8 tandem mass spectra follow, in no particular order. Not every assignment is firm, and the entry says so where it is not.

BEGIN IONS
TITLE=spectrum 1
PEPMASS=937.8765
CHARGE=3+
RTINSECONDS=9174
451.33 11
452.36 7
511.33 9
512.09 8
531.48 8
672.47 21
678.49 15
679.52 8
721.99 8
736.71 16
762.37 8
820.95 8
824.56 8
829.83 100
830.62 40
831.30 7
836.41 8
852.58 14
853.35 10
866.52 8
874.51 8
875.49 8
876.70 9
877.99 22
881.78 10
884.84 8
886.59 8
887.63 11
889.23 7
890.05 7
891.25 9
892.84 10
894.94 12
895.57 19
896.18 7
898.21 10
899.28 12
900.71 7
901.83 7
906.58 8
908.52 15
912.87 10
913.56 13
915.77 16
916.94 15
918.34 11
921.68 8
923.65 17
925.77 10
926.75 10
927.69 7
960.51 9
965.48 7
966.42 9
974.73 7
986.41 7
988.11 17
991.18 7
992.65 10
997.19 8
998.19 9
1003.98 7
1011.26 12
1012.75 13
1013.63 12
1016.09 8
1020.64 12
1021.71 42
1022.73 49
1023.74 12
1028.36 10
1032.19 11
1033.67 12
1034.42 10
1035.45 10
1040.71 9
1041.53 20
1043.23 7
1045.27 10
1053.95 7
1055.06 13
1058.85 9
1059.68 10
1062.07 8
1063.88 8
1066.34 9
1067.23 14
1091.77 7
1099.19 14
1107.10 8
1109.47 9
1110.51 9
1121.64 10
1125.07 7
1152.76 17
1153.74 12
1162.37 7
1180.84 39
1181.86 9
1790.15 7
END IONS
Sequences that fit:
#1 [+304.2071]-LLPLMTEQLQ[+0.9840]WMPFVNIK[+304.2071] via the M+1 peak: tentative
#2 [+304.2071]-LLPLMTEQ[+0.9840]LQWMPFVNIK[+304.2071] via the M+1 peak: speculative
#3 [+304.2071]-LLPLMTEQLQWMPFVNIK[+304.2071] via the M+2 peak: speculative
Fragment annotation for the first candidate: 451.33 [y_1] | 511.33 [y_6^2] | 531.48 [b_2] | 672.47 [b_9^2] | 678.49 [y_3] | 679.52 [y_3 isotope] | 820.95 [b_11-18^2] | 829.83 [b_11^2] | 886.59 [b_12-18^2] | 895.57 [b_12^2] | 906.58 [y_5-18] | 1021.71 [y_6] | 1035.45 [y_14^2] | 1067.23 [b_15^2] | 1152.76 [y_7] | 1153.74 [y_7 isotope] | 1180.84 [b_17^2] | 1790.15 [b_12]

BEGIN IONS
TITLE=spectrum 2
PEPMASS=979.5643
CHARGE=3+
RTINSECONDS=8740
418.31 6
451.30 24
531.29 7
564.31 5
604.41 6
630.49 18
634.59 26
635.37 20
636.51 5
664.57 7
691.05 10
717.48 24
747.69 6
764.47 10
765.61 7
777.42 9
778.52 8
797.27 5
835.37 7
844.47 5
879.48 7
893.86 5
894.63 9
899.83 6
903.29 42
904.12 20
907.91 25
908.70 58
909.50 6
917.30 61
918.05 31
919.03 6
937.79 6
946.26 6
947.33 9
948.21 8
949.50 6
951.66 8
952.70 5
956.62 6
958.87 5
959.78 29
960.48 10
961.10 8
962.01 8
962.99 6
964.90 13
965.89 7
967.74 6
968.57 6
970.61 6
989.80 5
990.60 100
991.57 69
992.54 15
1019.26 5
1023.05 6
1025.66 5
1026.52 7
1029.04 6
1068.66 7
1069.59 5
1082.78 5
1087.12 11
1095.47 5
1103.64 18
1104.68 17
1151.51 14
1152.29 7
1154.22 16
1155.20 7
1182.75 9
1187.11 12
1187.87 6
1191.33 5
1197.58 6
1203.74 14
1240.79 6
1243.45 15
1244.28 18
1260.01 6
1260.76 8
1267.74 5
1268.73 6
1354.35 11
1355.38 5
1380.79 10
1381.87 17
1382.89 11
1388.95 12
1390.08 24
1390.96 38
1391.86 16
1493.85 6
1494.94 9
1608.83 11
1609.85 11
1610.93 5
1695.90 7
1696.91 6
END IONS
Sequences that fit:
#1 [+304.2071]-LLVFYQ[+0.9840]QALLDSHLPEEALK[+304.2071]: tentative
#2 [+304.2071]-LLVFYQQ[+0.9840]ALLDSHLPEEALK[+304.2071]: tentative
Fragment annotation for the first candidate: 418.31 [b_1] | 451.30 [y_1] | 531.29 [b_2] | 564.31 [y_2] | 630.49 [b_3] | 764.47 [y_4] | 777.42 [b_4] | 908.70 [b_13-18^2] | 917.30 [b_13^2] | 990.60 [y_6] | 991.57 [y_6 isotope] | 1087.12 [b_16^2] | 1103.64 [y_7] | 1151.51 [b_17^2] | 1154.22 [y_17^2] | 1187.11 [b_18^2] | 1203.74 [y_18^2] | 1240.79 [y_8] | 1268.73 [b_8] | 1381.87 [b_9] | 1382.89 [b_9 isotope] | 1494.94 [b_10]

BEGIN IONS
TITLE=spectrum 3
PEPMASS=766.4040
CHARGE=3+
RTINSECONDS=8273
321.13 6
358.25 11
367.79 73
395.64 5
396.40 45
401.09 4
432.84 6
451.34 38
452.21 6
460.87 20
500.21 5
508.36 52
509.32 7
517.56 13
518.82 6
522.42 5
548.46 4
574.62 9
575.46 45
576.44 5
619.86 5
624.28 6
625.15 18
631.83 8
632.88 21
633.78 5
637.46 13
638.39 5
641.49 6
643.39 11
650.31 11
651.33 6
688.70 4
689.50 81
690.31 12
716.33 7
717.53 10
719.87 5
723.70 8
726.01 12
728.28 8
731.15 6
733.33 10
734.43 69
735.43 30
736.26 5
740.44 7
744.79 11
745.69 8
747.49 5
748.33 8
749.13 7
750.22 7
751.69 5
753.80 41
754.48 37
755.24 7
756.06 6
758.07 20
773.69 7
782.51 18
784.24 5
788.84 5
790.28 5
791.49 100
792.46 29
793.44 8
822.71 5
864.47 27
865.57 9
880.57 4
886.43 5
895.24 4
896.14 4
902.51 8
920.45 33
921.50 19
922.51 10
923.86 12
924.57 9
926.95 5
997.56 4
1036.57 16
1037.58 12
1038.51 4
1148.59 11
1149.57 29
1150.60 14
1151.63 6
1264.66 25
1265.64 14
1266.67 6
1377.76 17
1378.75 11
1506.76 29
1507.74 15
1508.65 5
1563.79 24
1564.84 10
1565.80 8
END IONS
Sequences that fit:
#1 [+304.2071]-MDVN[+0.9840]VGDIDIEGPEGK[+304.2071]: good
Molecular formula: C86[13C]14H163N19[15N]4O35S | Mass error: +6.4 ppm
Fragment annotation: 367.79 [y_4^2] | 396.40 [y_5^2] | 451.34 [y_1] | 452.21 [y_1 isotope] | 460.87 [y_6^2] | 508.36 [y_2] | 509.32 [y_2 isotope] | 517.56 [y_7^2] | 575.46 [b_8^2] | 631.83 [y_9^2] | 632.88 [b_9^2] | 637.46 [y_3] | 638.39 [y_3 isotope] | 650.31 [b_3] | 651.33 [b_3 isotope] | 689.50 [b_10^2] | 717.53 [y_11^2] | 734.43 [y_4] | 735.43 [y_4 isotope] | 747.49 [b_4-18] | 753.80 [b_11^2] | 758.07 [y_12-18^2] | 782.51 [b_12^2] | 791.49 [y_5] | 792.46 [y_5 isotope] | 864.47 [b_5] | 865.57 [b_5 isotope] | 886.43 [b_14-18^2] | 902.51 [y_6-18] | 920.45 [y_6] | 923.86 [b_15^2] | 1036.57 [b_7] | 1037.58 [b_7 isotope] | 1148.59 [y_8] | 1149.57 [b_8] | 1150.60 [b_8 isotope] | 1264.66 [b_9] | 1265.64 [b_9 isotope] | 1377.76 [b_10] | 1378.75 [b_10 isotope] | 1506.76 [b_11] | 1507.74 [b_11 isotope] | 1563.79 [b_12] | 1564.84 [b_12 isotope]

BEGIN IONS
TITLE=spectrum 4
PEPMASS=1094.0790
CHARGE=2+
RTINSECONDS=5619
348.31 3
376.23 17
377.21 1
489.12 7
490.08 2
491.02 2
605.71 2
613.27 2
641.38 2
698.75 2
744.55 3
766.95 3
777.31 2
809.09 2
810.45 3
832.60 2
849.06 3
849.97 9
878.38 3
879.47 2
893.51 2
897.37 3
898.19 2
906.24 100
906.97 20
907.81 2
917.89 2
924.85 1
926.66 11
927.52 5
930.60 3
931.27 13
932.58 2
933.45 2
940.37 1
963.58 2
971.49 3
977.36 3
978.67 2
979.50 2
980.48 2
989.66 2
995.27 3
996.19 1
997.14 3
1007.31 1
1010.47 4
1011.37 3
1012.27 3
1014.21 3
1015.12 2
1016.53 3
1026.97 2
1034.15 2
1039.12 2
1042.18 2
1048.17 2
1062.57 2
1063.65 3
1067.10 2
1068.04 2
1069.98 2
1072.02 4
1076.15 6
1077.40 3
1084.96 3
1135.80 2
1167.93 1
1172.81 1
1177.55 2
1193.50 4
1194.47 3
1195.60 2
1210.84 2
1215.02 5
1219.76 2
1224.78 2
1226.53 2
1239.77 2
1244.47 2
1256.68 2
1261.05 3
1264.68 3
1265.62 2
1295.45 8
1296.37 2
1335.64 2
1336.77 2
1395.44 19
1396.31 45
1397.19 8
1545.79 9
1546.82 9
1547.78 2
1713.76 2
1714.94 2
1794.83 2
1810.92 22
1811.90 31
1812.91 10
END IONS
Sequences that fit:
#1 [+304.2071]-APPAPLAASEVTNSNSAER via the M+1 peak: good
#2 [+304.2071]-APPAPLAASEVTN[+0.9840]SNSAER: speculative
Molecular formula: C86[13C]7H153N25[15N]2O33
Fragment annotation for the first candidate: 348.31 [a_1] | 376.23 [b_1] | 377.21 [b_1 isotope] | 489.12 [y_9^2] | 641.38 [b_4] | 777.31 [y_7] | 878.38 [y_8] | 906.24 [y_18^2] | 977.36 [y_9] | 1193.50 [y_11] | 1194.47 [y_11 isotope] | 1264.68 [y_12] | 1265.62 [y_12 isotope] | 1335.64 [y_13] | 1336.77 [y_13 isotope] | 1545.79 [y_15] | 1546.82 [y_15 isotope] | 1810.92 [y_18] | 1811.90 [b_16] | 1812.91 [b_16 isotope]

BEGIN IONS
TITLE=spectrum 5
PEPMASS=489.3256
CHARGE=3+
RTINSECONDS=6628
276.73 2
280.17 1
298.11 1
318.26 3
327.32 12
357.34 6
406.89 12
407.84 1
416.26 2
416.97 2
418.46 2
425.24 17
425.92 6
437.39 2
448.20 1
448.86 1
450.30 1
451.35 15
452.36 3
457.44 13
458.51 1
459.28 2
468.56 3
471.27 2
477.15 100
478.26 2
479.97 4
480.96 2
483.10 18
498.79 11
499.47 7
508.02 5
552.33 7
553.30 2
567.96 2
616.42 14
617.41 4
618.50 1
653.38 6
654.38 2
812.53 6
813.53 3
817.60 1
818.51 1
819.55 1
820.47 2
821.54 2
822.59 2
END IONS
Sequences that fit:
#1 [+304.2071]-VLVPVTTK[+304.2071] via the M+1 peak: good
Molecular formula: C56[13C]14H123N11[15N]4O17
Fragment annotation: 276.73 [y_2^2] | 327.32 [y_3^2] | 357.34 [b_4^2] | 406.89 [b_5^2] | 425.24 [y_5^2] | 451.35 [y_1] | 452.36 [y_1 isotope] | 457.44 [b_6^2] | 483.10 [p-18^3] | 498.79 [b_7-18^2] | 508.02 [b_7^2] | 552.33 [y_2] | 553.30 [y_2 isotope] | 616.42 [b_3] | 617.41 [b_3 isotope] | 653.38 [y_3] | 654.38 [y_3 isotope] | 812.53 [b_5] | 813.53 [b_5 isotope]

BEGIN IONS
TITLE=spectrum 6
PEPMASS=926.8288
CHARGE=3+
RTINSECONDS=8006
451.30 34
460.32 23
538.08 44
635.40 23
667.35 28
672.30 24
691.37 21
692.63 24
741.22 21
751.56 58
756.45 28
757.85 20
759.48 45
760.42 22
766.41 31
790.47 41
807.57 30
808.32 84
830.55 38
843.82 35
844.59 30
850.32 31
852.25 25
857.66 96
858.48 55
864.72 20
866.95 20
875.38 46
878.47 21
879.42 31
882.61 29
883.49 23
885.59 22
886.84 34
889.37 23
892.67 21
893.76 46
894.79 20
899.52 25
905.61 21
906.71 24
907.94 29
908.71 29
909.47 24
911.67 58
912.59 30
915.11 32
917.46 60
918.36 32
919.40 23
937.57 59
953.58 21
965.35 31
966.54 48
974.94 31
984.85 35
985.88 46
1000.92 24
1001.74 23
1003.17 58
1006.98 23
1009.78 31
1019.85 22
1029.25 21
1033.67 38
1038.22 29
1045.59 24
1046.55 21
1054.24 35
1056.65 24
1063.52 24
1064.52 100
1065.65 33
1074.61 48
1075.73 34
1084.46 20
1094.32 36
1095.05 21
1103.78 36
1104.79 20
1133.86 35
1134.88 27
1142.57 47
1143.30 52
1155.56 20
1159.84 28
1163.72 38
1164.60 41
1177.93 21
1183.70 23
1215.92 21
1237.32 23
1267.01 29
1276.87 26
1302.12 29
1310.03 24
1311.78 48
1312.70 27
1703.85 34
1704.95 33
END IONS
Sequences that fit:
#1 [+304.2071]-VTSVVFHPSQDLVFSASPDATIR via the M+1 peak: good
Molecular formula: C119[13C]7H198N30[15N]2O38
Fragment annotation: 460.32 [y_4] | 538.08 [b_7^2] | 672.30 [y_6] | 691.37 [b_4] | 751.56 [b_11^2] | 759.48 [y_7] | 790.47 [b_5] | 808.32 [b_12^2] | 830.55 [y_8] | 857.66 [b_13^2] | 917.46 [y_9] | 918.36 [y_9 isotope] | 937.57 [b_6] | 974.94 [b_15^2] | 1056.65 [b_7-18] | 1064.52 [y_10] | 1065.65 [y_10 isotope] | 1074.61 [b_7] | 1075.73 [b_7 isotope] | 1159.84 [b_19^2] | 1163.72 [y_11] | 1302.12 [b_22^2] | 1703.85 [y_16] | 1704.95 [y_16 isotope]

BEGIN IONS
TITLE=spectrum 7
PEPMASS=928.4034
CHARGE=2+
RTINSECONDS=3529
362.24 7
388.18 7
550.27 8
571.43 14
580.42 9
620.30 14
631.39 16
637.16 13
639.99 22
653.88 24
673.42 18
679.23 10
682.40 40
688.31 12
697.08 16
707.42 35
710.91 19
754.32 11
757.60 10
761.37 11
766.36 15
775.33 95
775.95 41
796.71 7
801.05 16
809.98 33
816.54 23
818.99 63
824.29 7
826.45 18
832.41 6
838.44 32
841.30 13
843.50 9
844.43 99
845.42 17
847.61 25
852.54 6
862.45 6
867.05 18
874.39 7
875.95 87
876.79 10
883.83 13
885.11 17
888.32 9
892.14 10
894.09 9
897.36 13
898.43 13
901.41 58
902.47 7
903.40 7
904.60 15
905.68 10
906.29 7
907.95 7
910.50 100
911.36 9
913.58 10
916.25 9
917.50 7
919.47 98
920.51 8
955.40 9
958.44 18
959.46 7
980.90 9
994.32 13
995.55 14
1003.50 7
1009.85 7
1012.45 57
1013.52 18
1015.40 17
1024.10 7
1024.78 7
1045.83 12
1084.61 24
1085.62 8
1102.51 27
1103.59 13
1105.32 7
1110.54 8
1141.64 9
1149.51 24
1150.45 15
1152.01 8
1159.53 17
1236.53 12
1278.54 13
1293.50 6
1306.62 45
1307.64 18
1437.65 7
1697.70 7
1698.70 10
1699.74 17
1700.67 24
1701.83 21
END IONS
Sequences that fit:
#1 [+304.2071]-GGSGGSHGGGSGFGGESGGS: firm
Molecular formula: C67[13C]7H111N23[15N]2O31 | Mass error: -7.0 ppm
Fragment annotation: 362.24 [b_1] | 550.27 [y_7] | 580.42 [b_12^2] | 620.30 [b_5] | 679.23 [y_8-18] | 682.40 [b_14^2] | 707.42 [b_6] | 754.32 [y_9] | 775.33 [b_16^2] | 818.99 [b_17^2] | 826.45 [b_7-18] | 841.30 [y_10] | 844.43 [b_7] | 845.42 [b_7 isotope] | 875.95 [b_19^2] | 898.43 [y_11] | 901.41 [b_8] | 902.47 [b_8 isotope] | 919.47 [p-18^2] | 955.40 [y_12] | 958.44 [b_9] | 959.46 [b_9 isotope] | 1012.45 [y_13] | 1013.52 [y_13 isotope] | 1015.40 [b_10] | 1084.61 [b_11-18] | 1085.62 [b_11-18 isotope] | 1102.51 [b_11] | 1103.59 [b_11 isotope] | 1141.64 [b_12-18] | 1149.51 [y_14] | 1150.45 [y_14 isotope] | 1159.53 [b_12] | 1236.53 [y_15] | 1293.50 [y_16] | 1306.62 [b_13] | 1307.64 [b_13 isotope] | 1437.65 [y_18]

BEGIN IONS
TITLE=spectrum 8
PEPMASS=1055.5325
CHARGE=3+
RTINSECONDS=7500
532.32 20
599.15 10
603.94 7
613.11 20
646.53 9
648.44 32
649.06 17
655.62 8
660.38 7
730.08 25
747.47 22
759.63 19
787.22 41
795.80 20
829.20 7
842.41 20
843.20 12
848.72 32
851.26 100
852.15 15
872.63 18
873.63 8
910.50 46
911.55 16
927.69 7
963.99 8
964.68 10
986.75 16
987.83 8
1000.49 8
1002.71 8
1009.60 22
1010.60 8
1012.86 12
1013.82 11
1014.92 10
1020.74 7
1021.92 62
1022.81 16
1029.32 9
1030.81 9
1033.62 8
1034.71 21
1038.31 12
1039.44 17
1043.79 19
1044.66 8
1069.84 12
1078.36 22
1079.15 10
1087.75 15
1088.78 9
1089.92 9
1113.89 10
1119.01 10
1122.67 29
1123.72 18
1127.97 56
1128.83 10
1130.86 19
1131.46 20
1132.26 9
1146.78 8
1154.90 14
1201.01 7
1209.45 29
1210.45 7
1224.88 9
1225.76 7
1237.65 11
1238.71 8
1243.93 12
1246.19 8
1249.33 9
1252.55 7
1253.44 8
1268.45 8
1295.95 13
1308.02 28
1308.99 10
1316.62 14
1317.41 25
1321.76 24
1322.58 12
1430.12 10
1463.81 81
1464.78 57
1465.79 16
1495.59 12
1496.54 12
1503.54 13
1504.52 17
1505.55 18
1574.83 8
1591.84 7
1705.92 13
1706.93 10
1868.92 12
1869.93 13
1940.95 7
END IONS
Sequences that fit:
#1 [+304.2071]-NLNIINTHAYN[+0.9840]QPEDLVYSQPEMR: good
#2 [+304.2071]-NLNIINTHAYNQ[+0.9840]PEDLVYSQPEMR: speculative
Molecular formula: C132[13C]7H215N35[15N]2O45S | Mass error: +5.9 ppm
Fragment annotation for the first candidate: 532.32 [y_4] | 613.11 [b_8^2] | 646.53 [b_3] | 648.44 [b_9^2] | 660.38 [y_5] | 730.08 [b_10^2] | 747.47 [y_6] | 759.63 [b_4] | 851.26 [b_12^2] | 872.63 [b_5] | 873.63 [b_5 isotope] | 910.50 [y_7] | 911.55 [y_7 isotope] | 964.68 [b_14^2] | 986.75 [b_6] | 987.83 [b_6 isotope] | 1009.60 [y_8] | 1010.60 [y_8 isotope] | 1021.92 [b_15^2] | 1039.44 [y_17^2] | 1087.75 [b_7] | 1088.78 [b_7 isotope] | 1122.67 [y_9] | 1123.72 [y_9 isotope] | 1127.97 [b_17^2] | 1224.88 [b_8] | 1225.76 [b_8 isotope] | 1237.65 [y_10] | 1238.71 [y_10 isotope] | 1253.44 [b_19^2] | 1295.95 [b_9] | 1317.41 [y_22^2 or b_20^2] | 1463.81 [y_12] | 1464.78 [y_12 isotope] | 1574.83 [y_13-17] | 1591.84 [y_13] | 1940.95 [y_16]

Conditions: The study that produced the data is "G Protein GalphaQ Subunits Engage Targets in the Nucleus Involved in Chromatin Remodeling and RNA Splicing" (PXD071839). Organism of origin: Homo sapiens. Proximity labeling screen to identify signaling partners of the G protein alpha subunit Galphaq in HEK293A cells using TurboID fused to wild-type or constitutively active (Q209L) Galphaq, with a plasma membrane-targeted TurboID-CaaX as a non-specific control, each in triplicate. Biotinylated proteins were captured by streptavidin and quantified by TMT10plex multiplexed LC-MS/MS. Conditions of this sample: strain: HEK293A; material: cells; extract: streptavidin pulldown of biotinylated proteins; multiplexed conditions: Galphaq(Q209L)-TurboID, Galphaq(wild type)-TurboID, TurboID-CaaX control. Peptides were produced with trypsin as the protease. Run on Orbitrap Fusion, fragmented with CID. Fragment m/z values are accurate only to about 0.5.